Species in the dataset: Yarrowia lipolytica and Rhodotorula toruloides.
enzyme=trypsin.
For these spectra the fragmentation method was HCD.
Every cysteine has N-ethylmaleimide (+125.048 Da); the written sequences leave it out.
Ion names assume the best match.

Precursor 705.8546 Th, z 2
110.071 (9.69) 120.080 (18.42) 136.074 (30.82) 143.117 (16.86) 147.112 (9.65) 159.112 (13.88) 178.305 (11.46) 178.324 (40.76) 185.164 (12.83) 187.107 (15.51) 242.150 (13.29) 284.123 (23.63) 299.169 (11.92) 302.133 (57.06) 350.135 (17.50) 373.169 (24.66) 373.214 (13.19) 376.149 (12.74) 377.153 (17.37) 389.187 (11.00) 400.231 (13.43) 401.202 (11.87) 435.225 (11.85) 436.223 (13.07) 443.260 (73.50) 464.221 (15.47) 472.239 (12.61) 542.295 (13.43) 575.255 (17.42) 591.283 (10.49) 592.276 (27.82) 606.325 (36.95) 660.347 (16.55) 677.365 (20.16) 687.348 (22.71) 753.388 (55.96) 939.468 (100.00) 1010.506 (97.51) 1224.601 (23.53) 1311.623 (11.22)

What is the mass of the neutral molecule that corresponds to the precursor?
1409.695 Da, the result of (m/z minus 1.00728) times 2.

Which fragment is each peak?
{"y1": 147.112, "y4": 443.260, "y5": 606.325, "y6": 753.388, "y7": 939.468, "y8": 1010.506, "y10": 1224.601, "y11": 1311.623, "b2": 187.107, "b3": 302.133, "b4": 401.202, "b5": 472.239, "b3-H2O": 284.123, "a2": 159.112, "SDVA internal": 373.169, "imm. F": 120.080, "imm. Y": 136.074}

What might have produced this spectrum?
VSDVAWFYPQAK (prob. 99%)

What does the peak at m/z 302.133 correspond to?
Peak m/z 302.133 -> b3: the first 3 residues (VSD), charge 1+.

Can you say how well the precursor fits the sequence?
Calculation gives m/z 705.8563, hence an error of -2.3 ppm.